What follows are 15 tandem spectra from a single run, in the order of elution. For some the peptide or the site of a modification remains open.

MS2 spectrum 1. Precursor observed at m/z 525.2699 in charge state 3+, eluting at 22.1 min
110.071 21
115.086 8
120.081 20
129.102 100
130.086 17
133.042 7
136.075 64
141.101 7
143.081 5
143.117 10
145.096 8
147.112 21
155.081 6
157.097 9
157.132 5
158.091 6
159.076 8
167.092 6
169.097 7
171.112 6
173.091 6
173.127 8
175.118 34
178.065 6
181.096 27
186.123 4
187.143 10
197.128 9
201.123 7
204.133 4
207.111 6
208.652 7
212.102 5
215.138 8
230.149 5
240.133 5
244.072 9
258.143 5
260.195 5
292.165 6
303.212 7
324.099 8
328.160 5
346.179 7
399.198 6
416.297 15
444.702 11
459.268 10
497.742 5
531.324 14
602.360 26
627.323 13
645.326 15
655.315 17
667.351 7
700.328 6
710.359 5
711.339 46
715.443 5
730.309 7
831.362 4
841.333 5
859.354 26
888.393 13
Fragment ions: 110.071 -> H immonium, 115.086 -> a_2, 136.075 -> Y immonium, 143.081 -> b_2, 158.091 -> y_1-NH3, 175.118 -> y_1, 208.652 -> y_3^2+, 303.212 -> y_2, 416.297 -> y_3, 531.324 -> y_4, 602.360 -> y_5, 715.443 -> y_6, 730.309 -> b_6, 831.362 -> a_7, 859.354 -> b_7
Call: AAEH[+57.0215]YTEIADIKR
Posterior probability: 0.40
Alternatives: AAE[+57.0215]HYTEIADIKR, 0.20; [+57.0215]-AAEHYTEIADIKR, 0.10; something unlisted, 0.30

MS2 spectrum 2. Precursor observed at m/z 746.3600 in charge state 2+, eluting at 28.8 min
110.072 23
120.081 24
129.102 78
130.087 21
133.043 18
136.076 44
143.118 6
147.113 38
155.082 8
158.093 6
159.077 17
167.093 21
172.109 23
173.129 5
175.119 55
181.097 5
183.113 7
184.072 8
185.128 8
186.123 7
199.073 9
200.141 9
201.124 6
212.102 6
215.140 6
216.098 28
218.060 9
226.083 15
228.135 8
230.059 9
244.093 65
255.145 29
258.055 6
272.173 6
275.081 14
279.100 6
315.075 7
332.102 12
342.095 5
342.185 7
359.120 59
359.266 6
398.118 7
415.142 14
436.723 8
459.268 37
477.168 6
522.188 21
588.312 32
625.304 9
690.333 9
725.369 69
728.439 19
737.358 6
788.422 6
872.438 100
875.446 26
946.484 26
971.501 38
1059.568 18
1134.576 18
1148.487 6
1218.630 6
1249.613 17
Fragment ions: 129.102 -> y_1-H2O, 130.087 -> y_1-NH3, 133.043 -> a_1, 147.113 -> y_1, 258.055 -> b_2-NH3, 275.081 -> b_2, 315.075 -> b_3-NH3, 332.102 -> b_3, 359.266 -> y_3, 415.142 -> b_4-H2O, 737.358 -> precursor-H2O^2+, 788.422 -> y_6, 875.446 -> y_7, 946.484 -> y_8, 1059.568 -> y_9
Call: C[+57.0215]NGTLASNE[+57.0215]ELVK
Posterior probability: 0.35
Alternatives: C[+57.0215]NGTLASNEE[+57.0215]LVK, 0.35; something unlisted, 0.30

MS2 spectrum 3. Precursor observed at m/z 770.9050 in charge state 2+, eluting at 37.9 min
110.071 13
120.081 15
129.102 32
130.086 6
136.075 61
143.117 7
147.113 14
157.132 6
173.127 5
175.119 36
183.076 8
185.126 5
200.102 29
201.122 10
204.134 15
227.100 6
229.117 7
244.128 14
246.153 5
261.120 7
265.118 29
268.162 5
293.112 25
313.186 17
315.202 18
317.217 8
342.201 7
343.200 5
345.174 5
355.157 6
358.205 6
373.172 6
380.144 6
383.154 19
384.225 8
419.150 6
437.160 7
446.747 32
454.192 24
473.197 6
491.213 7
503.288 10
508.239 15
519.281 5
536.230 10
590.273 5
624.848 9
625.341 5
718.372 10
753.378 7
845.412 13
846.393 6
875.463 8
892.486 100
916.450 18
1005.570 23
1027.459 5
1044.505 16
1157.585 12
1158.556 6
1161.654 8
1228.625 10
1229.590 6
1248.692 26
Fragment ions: 175.119 -> y_1, 183.076 -> b_2-NH3, 200.102 -> b_2, 246.153 -> y_2, 313.186 -> b_3, 384.225 -> b_4, 845.412 -> y_7, 916.450 -> y_8, 1044.505 -> y_9, 1157.585 -> y_10, 1228.625 -> y_11
Call: AQLALQAGNE[+57.0215]ELAR
Posterior probability: 0.35
Alternatives: AQLALQAGNEE[+57.0215]LAR, 0.35; something unlisted, 0.30

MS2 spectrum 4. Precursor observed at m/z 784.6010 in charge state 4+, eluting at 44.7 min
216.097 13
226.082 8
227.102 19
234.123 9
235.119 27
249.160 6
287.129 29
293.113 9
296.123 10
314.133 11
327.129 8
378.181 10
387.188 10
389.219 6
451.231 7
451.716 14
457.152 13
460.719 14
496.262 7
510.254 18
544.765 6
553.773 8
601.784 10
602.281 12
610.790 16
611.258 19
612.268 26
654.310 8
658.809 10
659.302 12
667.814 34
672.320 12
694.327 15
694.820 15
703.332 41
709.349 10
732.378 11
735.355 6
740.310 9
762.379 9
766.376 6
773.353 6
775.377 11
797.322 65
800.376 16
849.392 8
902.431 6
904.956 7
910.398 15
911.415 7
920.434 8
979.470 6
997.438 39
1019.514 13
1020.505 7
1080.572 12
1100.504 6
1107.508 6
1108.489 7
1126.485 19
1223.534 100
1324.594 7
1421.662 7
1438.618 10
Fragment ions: 216.097 -> int NT, 227.102 -> int PE, 235.119 -> b_2, 287.129 -> b_5^2+, 293.113 -> int YE, 296.123 -> int PES-H2O, 314.133 -> int PES, 378.181 -> b_7-H2O^2+, 387.188 -> b_7^2+, 451.231 -> y_3, 451.716 -> b_8-H2O^2+, 460.719 -> b_8^2+, 510.254 -> b_9^2+, 544.765 -> b_10-H2O^2+, 553.773 -> b_10^2+, 601.784 -> b_11-H2O^2+, 602.281 -> b_11-NH3^2+, 610.790 -> b_11^2+, 611.258 -> y_4, 612.268 -> y_10^2+, 654.310 -> b_6-H2O, 658.809 -> b_12-H2O^2+, 659.302 -> b_12-NH3^2+, 667.814 -> b_12^2+, 672.320 -> b_6, 694.327 -> b_13-H2O^2+, 694.820 -> b_13-NH3^2+, 703.332 -> b_13^2+, 740.310 -> y_5, 797.322 -> y_6, 849.392 -> b_15^2+, 902.431 -> b_8-H2O, 910.398 -> y_7, 920.434 -> b_8, 997.438 -> y_8, 1019.514 -> b_9, 1108.489 -> y_19^2+, 1126.485 -> y_9, 1223.534 -> y_10, 1324.594 -> y_11, 1438.618 -> y_12
Call: HPGSH[+57.0215]VTFVSNNAYENTPESLGEC[+57.0215]FER
Posterior probability: 0.65
Alternatives: H[+57.0215]PGSHVTFVSNNAYENTPESLGEC[+57.0215]FER, 0.05; something unlisted, 0.30

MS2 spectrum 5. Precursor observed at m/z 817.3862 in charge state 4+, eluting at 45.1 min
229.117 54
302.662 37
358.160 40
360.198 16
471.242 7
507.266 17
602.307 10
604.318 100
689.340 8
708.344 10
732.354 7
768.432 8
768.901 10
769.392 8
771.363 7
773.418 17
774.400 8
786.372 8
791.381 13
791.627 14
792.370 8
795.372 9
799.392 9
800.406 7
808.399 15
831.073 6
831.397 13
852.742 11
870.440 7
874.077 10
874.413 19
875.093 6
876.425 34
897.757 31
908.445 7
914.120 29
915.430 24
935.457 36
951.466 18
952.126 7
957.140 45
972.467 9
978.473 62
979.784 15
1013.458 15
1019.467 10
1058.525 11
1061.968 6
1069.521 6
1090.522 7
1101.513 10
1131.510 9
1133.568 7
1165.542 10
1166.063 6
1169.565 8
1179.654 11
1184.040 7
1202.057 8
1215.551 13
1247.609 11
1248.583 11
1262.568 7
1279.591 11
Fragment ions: 229.117 -> b_2, 302.662 -> y_6^2+, 358.160 -> b_3, 360.198 -> y_4, 471.242 -> b_4, 507.266 -> y_5, 604.318 -> y_6, 874.413 -> y_16-H2O^2+, 1058.525 -> y_20-CH4SO^2+, 1090.522 -> y_20^2+
Call: DIELAE[+57.0215]VEMPGLM[+15.9949]AC[+57.0215]REEYGPAKPFGGAR
Posterior probability: 0.05
Alternatives: DIELAEVE[+57.0215]MPGLM[+15.9949]AC[+57.0215]REEYGPAKPFGGAR, 0.05; DIELAEVEMPGLM[+15.9949]AC[+57.0215]RE[+57.0215]EYGPAKPFGGAR, 0.05; DIELAEVEMPGLM[+15.9949]AC[+57.0215]REE[+57.0215]YGPAKPFGGAR, 0.05; something unlisted, 0.80

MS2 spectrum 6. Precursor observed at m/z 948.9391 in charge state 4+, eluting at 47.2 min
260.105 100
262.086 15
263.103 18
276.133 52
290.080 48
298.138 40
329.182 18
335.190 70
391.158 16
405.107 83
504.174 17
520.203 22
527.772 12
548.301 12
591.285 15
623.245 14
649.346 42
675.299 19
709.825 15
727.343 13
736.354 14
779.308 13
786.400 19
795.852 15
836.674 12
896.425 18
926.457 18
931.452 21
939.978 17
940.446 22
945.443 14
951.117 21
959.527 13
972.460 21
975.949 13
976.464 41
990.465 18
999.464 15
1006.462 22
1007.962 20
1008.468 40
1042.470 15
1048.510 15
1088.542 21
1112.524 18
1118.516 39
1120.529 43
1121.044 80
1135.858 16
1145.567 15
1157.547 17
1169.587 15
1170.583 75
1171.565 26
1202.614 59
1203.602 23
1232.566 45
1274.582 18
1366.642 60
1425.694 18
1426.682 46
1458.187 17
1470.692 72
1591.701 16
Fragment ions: 260.105 -> b_2, 335.190 -> y_3, 391.158 -> int DFQ, 405.107 -> int C[+57.0215]ED, 504.174 -> b_4, 520.203 -> int EDFQ, 548.301 -> y_5, 649.346 -> y_6, 709.825 -> y_13^2+, 779.308 -> b_6, 786.400 -> y_7, 795.852 -> y_15^2+, 972.460 -> y_9-H2O, 990.465 -> y_9, 999.464 -> y_19-NH3^2+, 1007.962 -> y_19^2+, 1008.468 -> y_19^2+ isotope, 1088.542 -> y_21-CH4SO^2+, 1118.516 -> y_11, 1120.529 -> y_21^2+, 1232.566 -> y_12
Call: VC[+57.0215]EDFQVYC[+57.0215]TLHPKPIVDGDWNGAGM[+15.9949]HTNVSTK picked at isotope +1
Posterior probability: 0.85
Alternatives: VC[+57.0215]EDFQVYC[+57.0215]TLHPKPIVDGDWNGAGMH[+15.9949]TNVSTK picked at isotope +1, 0.05

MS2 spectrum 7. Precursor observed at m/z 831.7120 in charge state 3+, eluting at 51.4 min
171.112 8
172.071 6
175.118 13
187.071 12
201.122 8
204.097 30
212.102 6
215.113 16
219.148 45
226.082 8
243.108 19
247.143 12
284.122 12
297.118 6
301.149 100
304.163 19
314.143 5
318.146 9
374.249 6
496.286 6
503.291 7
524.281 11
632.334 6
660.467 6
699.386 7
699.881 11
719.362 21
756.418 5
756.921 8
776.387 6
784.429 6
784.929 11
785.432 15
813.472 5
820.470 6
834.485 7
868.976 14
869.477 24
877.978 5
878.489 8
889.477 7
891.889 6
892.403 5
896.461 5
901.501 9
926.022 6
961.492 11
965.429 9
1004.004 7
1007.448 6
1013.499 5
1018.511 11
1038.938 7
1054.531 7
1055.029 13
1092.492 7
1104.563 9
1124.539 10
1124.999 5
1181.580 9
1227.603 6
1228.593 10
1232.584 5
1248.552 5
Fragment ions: 201.122 -> y_2-NH3, 219.148 -> a_2, 247.143 -> b_2, 304.163 -> b_3, 318.146 -> int GLM[+15.9949], 374.249 -> y_3, 503.291 -> y_4, 632.334 -> y_5, 719.362 -> y_6, 891.889 -> y_14^2+, 965.429 -> y_15^2+, 1018.511 -> y_8, 1038.938 -> y_16^2+, 1181.580 -> y_9, 1248.552 -> b_11-CH4SO
Call: FVGLM[+15.9949]FDEDNQYE[+57.0215]LSEERAK
Posterior probability: 0.25
Alternatives: FVGLM[+15.9949]FDED[+57.0215]NQYELSEERAK, 0.10; FVGLM[+15.9949]FD[+57.0215]EDNQYELSEERAK, 0.10; FVGLM[+15.9949]FDE[+57.0215]DNQYELSEERAK, 0.10; something unlisted, 0.45

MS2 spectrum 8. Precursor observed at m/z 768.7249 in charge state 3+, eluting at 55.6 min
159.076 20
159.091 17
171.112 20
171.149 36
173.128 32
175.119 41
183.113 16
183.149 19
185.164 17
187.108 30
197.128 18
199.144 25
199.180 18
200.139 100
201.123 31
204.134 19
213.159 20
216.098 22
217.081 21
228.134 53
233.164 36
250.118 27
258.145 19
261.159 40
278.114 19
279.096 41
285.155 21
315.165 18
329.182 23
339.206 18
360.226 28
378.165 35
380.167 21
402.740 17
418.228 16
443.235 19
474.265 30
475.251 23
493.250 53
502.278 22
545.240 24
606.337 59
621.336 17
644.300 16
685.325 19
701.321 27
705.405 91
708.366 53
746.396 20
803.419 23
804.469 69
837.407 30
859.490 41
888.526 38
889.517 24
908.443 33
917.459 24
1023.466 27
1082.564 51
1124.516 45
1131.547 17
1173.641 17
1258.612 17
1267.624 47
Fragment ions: 200.139 -> a_2, 228.134 -> b_2, 258.145 -> y_2-H2O, 285.155 -> b_3, 329.182 -> y_3-H2O, 418.228 -> y_4, 701.321 -> b_7, 746.396 -> y_7, 859.490 -> y_8, 1173.641 -> y_11
Call: [+57.0215]-AVGSSQNPSM[+15.9949]VNTVLNTIAAEK
Posterior probability: 0.35
Alternatives: something unlisted, 0.65

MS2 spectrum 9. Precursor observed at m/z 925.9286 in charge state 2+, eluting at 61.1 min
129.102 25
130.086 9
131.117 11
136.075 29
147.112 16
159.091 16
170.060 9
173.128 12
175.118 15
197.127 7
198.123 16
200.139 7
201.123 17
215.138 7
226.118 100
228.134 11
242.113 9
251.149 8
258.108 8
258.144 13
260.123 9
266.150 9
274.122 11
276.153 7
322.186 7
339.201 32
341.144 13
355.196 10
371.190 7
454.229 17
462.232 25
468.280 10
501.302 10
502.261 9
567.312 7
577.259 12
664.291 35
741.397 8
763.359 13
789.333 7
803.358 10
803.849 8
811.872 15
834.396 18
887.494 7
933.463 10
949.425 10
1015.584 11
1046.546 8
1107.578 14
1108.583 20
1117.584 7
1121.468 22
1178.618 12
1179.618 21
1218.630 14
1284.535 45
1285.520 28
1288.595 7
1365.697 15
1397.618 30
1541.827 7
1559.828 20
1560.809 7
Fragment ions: 129.102 -> y_1-H2O, 130.086 -> y_1-NH3, 136.075 -> Y immonium, 147.112 -> y_1, 159.091 -> W immonium, 201.123 -> a_2, 258.144 -> y_2-H2O, 276.153 -> y_2, 339.201 -> int PQL, 341.144 -> int DPQ, 454.229 -> b_4, 462.232 -> y_3, 502.261 -> int PQLY, 567.312 -> b_5, 577.259 -> y_4, 664.291 -> y_5, 763.359 -> y_6, 789.333 -> int PQLYD[+57.0215]D, 803.358 -> y_13-NH3^2+, 811.872 -> y_13^2+, 834.396 -> y_7, 949.425 -> y_8, 1121.468 -> y_9, 1284.535 -> y_10, 1397.618 -> y_11
Call: IDPQLYD[+57.0215]DAVSDWEK
Posterior probability: 0.70
Alternatives: something unlisted, 0.30

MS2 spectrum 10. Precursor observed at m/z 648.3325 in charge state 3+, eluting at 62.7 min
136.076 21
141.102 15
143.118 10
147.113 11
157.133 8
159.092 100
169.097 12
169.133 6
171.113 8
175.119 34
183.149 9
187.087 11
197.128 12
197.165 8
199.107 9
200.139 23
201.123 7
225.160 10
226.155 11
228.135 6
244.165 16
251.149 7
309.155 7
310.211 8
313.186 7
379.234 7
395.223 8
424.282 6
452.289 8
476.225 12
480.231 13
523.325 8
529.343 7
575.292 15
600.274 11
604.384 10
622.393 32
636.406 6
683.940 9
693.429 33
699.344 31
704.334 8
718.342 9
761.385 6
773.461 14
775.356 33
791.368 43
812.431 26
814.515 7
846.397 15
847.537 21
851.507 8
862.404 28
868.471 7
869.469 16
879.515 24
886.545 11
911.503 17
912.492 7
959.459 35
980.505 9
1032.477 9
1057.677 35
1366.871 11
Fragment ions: 136.076 -> Y immonium, 147.113 -> y_1, 159.092 -> W immonium, 200.139 -> y_2-H2O, 201.123 -> y_2-NH3, 251.149 -> b_2, 600.274 -> b_5, 699.344 -> b_6, 718.342 -> y_8, 775.356 -> y_9, 812.431 -> b_7, 846.397 -> y_10, 911.503 -> b_8, 1032.477 -> y_11
Call: HLADYVLVWAGGGGDDVAK
Posterior probability: 0.90
Alternatives: -

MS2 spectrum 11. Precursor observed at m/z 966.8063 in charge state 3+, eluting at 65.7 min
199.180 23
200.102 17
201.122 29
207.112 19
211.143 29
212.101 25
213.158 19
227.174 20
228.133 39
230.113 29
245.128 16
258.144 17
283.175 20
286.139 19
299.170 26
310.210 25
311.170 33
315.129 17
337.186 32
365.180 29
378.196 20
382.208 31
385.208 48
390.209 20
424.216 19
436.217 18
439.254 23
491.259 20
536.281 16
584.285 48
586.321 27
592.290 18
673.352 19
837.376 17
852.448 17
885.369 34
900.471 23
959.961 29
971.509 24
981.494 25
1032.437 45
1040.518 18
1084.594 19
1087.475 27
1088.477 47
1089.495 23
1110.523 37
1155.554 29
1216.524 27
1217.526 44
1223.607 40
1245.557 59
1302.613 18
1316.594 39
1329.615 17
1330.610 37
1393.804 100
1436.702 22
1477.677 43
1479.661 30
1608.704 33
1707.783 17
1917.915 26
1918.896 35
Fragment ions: 212.101 -> b_2, 283.175 -> a_3, 299.170 -> int INA, 310.210 -> int PIV, 311.170 -> b_3, 315.129 -> int NAE, 382.208 -> b_4, 390.209 -> y_3, 439.254 -> int EPIV, 536.281 -> b_6-H2O, 584.285 -> y_5, 673.352 -> int PIVEYA, 852.448 -> b_9, 885.369 -> y_8, 981.494 -> b_10, 1032.437 -> y_9, 1223.607 -> y_23^2+, 1245.557 -> y_12, 1316.594 -> y_13, 1479.661 -> y_14, 1608.704 -> y_15, 1707.783 -> y_16, 1917.915 -> y_18
Call: [+57.0215]-GPVAATINAEPIVEYAGGVFGEDGHSQR
Posterior probability: 0.55
Alternatives: something unlisted, 0.45

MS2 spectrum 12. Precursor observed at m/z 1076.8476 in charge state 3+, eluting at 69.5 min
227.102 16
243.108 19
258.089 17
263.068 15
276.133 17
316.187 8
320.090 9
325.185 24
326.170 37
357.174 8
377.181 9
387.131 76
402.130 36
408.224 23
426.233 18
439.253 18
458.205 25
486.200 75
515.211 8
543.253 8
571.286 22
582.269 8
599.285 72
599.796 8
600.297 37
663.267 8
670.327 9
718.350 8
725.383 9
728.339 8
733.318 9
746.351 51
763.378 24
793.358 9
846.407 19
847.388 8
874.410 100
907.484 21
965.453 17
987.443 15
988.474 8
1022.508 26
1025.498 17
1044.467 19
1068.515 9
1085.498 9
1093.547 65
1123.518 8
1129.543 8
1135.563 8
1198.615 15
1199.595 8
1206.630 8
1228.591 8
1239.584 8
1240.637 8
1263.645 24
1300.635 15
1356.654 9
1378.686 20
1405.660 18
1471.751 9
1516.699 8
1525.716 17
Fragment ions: 258.089 -> b_2, 325.185 -> int PNL, 326.170 -> int PEV, 357.174 -> int GIAD, 377.181 -> int TFQ, 387.131 -> b_3, 426.233 -> int PNLT, 439.253 -> int PEVL, 458.205 -> a_4, 486.200 -> b_4, 571.286 -> a_5, 599.285 -> b_5, 728.339 -> b_6-H2O, 746.351 -> b_6, 874.410 -> b_7, 907.484 -> y_8-CH4SO, 965.453 -> y_17^2+, 1022.508 -> y_9-CH4SO, 1085.498 -> b_9, 1093.547 -> y_10-CH4SO, 1129.543 -> y_20^2+, 1206.630 -> y_11-CH4SO, 1263.645 -> y_12-CH4SO, 1356.654 -> b_12
Call: C[+57.0215]PEVLFQPNLTGLEMD[+57.0215]GIADSTFQTIM[+15.9949]K
Posterior probability: 0.10
Alternatives: C[+57.0215]PEVLFQPNLTGLE[+57.0215]MDGIADSTFQTIM[+15.9949]K, 0.10; C[+57.0215]PEVLFQPNLTGLEM[+57.0215]DGIADSTFQTIM[+15.9949]K, 0.05; C[+57.0215]PEVLFQPNLTGLEMDGIAD[+57.0215]STFQTIM[+15.9949]K, 0.05; something unlisted, 0.70

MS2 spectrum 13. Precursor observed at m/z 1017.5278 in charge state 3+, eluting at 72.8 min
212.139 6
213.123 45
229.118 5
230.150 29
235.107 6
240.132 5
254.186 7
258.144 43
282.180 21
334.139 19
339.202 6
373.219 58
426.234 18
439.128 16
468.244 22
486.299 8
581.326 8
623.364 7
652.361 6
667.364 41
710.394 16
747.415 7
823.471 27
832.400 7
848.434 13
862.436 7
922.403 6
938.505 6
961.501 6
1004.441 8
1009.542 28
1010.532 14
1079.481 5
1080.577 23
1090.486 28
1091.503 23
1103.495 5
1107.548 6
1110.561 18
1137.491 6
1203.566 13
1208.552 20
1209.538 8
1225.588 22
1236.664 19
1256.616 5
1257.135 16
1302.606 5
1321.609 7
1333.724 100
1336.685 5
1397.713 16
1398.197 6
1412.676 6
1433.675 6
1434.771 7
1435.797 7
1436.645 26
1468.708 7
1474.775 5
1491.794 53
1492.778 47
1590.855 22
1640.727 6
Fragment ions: 229.118 -> int DI, 230.150 -> a_2, 240.132 -> b_2-H2O, 258.144 -> b_2, 282.180 -> int PAI, 339.202 -> int PAIG, 373.219 -> y_3, 426.234 -> b_4, 439.128 -> int C[+57.0215]YD, 468.244 -> int PAIGE, 486.299 -> y_4, 581.326 -> y_11-H2O^2+, 623.364 -> y_5, 667.364 -> y_13^2+, 710.394 -> y_6, 823.471 -> y_7, 938.505 -> y_8, 1009.542 -> y_9, 1080.577 -> y_10, 1236.664 -> y_12, 1256.616 -> y_24^2+, 1333.724 -> y_13, 1434.771 -> y_14, 1474.775 -> y_15-NH3, 1491.794 -> y_15, 1590.855 -> y_16
Call: [+57.0215]-LSPAIGELAC[+57.0215]YDIVGTPGVAADLSHIPTR
Posterior probability: 0.70
Alternatives: something unlisted, 0.30

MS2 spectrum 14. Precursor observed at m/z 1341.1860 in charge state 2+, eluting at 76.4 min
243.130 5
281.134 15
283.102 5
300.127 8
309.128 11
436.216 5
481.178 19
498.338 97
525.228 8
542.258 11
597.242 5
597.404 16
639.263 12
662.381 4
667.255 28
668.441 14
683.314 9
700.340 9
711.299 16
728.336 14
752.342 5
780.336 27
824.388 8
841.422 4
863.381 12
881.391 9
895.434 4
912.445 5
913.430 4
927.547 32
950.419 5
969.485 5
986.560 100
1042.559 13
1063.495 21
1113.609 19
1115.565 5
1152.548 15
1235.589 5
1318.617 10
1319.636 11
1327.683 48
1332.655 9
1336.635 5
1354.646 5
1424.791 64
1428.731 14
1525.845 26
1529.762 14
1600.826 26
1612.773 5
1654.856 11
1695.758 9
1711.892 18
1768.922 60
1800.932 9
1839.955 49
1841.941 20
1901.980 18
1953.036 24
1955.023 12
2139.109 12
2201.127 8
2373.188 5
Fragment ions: 243.130 -> b_2, 300.127 -> int GNQ, 498.338 -> y_4, 525.228 -> b_5-NH3, 542.258 -> b_5, 597.404 -> y_5, 668.441 -> y_6, 700.340 -> a_6, 711.299 -> b_6-NH3, 728.336 -> b_6, 824.388 -> b_7-NH3, 841.422 -> b_7, 895.434 -> b_8-NH3, 912.445 -> b_8, 927.547 -> y_8, 969.485 -> b_9, 1042.559 -> y_9, 1113.609 -> y_10, 1336.635 -> b_13-NH3, 1424.791 -> y_13, 1525.845 -> y_14, 1654.856 -> y_15, 1711.892 -> y_16, 1768.922 -> y_17, 1839.955 -> y_18, 1953.036 -> y_19, 2139.109 -> y_20
Call: LEGNQWLAGGETPTIADC[+57.0215]VAVPILR picked at isotope +1
Posterior probability: 0.90
Alternatives: -

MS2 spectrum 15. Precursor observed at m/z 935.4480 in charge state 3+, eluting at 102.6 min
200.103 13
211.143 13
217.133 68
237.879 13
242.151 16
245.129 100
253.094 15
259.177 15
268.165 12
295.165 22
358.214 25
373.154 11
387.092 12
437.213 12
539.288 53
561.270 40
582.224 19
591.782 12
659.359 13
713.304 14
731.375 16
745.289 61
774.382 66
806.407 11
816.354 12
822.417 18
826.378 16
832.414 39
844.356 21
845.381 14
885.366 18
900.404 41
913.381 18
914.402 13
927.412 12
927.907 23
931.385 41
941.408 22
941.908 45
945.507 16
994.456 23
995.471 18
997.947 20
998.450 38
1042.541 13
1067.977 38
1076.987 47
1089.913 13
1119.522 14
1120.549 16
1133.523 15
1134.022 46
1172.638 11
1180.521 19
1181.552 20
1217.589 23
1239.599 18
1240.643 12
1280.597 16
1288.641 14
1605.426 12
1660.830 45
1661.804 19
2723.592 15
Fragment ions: no assignments
Call: none found

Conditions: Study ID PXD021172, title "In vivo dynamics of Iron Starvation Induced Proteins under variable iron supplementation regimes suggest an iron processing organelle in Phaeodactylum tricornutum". Derived from Phaeodactylum tricornutum. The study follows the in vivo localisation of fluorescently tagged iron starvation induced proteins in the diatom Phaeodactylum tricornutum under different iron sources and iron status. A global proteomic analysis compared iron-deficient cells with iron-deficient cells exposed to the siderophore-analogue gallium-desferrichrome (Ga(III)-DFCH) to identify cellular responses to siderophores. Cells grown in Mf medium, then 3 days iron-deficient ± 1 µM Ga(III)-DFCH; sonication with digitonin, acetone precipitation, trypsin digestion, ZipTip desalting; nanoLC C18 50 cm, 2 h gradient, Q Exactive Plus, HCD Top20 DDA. The sample: material: cells. Digested with trypsin. Spectra from Q Exactive Plus.